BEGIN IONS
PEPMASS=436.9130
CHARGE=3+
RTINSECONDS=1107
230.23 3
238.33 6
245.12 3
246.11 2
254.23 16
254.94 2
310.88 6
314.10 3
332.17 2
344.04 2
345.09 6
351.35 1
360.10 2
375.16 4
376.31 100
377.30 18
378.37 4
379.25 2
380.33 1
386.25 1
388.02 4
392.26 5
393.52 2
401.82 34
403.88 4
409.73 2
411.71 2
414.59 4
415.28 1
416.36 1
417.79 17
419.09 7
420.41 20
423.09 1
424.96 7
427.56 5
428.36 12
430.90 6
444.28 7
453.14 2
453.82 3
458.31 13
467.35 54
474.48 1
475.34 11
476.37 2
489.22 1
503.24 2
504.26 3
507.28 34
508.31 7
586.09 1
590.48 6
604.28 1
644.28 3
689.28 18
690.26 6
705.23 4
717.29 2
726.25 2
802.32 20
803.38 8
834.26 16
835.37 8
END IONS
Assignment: (+229.16)-M(+15.99)ENVDVK(+229.16) [confident]
Modifications: a TMT 6/10/11-plex tag on the N-terminus, oxidation on M1 and a TMT 6/10/11-plex tag on K7 | Chemical formula: C50[13C]8H99N11[15N]2O18S | Calculated mass: 1307.7161 Da | Explained intensity: 39% | Backbone bonds with an ion: 5 of 6 | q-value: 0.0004 | Neutral mass: 1307.717 Da
Peak annotations: y1 at 376.31, y2 at 475.34, y3 at 590.48, y4 at 689.28, y5^2+ at 401.82, b5 at 834.26, b5^2+ at 417.79, y2 iso1 at 476.37, y4 iso1 at 690.26, b5 iso1 at 835.37

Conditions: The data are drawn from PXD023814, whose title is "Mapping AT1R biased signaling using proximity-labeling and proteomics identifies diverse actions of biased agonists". Sample source (organism): Homo sapiens. Experimental condition: material: cells (streptavidin-enriched proximity-labeled proteins); genotype: doxycycline-inducible AT1R-APEX overexpression; extract: biotin-streptavidin enrichment; method: TMT multiplexed labeling, Orbitrap. Digestion of the proteins employed trypsin. Note that fragmentation was by CID. Fragment m/z values are accurate only to about 0.5.